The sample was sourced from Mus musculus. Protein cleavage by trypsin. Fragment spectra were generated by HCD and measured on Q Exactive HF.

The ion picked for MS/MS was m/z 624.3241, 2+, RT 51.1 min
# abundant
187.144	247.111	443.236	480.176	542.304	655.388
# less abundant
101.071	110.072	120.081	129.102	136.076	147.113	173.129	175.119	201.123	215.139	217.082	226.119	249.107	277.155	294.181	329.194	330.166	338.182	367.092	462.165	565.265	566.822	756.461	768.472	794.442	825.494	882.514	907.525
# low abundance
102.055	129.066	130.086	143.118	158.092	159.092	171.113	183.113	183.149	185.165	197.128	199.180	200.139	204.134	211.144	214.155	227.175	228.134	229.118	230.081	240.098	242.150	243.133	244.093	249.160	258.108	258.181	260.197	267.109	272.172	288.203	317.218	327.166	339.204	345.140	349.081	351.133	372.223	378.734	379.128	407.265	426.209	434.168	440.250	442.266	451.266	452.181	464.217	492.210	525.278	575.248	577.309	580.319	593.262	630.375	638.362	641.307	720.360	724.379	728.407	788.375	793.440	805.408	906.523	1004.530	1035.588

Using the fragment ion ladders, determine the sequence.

The neutral mass calculated from the precursor m/z 624.3241 and charge 2+ is 1246.634 Da.

y series, C-terminal residue first, counted from water plus a proton (19.018):
y1 175.119: +156.101 = R
y2 272.172: +97.053 = P
y3 329.194: +57.022 = G
y4 443.236: +114.042 = N
y5 542.304: +99.068 = V
y6 655.388: +113.084 = L/I
y7 768.472: +113.084 = L/I
y8 825.494: +57.022 = G
y9 882.514: +57.020 = G
Step from the last y ion to MH+: 365.13 = an unread stretch

The b ladder begins at 1.007 (a proton) and is read from the N-terminus:
b2 215.139: +214.132 = a gap that may be L/I + T (this step gives no order)
b? 480.176: +265.037 = an unread stretch
b? 593.262: +113.086 = L/I
b? 805.408: +212.146 = a gap that may be L/I + V (this step gives no order)

Across the two ladders, b 215.139 to the complement of y 882.514: 151.00 = C(+47.98)

So far the sequence reads {214.132}C(+47.98)GGLLVNGPR, with masses in place of the unread parts. L stands for leucine or isoleucine, which have the same mass.

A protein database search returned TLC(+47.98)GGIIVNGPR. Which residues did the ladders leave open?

214.132: TL, 214.132 by calculation
The peptide's calculated mass is 1246.634 Da.

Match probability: 90%
Identified fragments:
mz,ion
175.119,y1
272.172,y2
329.194,y3
443.236,y4
542.304,y5
655.388,y6
768.472,y7
825.494,y8
882.514,y9
215.139,b2
480.176,b5
593.262,b6
805.408,b8
158.092,y1-NH3
426.209,y4-NH3
525.278,y5-NH3
638.362,y6-NH3
197.128,b2-H2O
462.165,b5-H2O
575.248,b6-H2O
187.144,a2
452.181,a5
565.265,a6
143.118,int. GI-CO
171.113,int. GI
199.180,int. II-CO
227.175,int. II
228.134,int. GGI
379.128,int. LC(+47.98)GG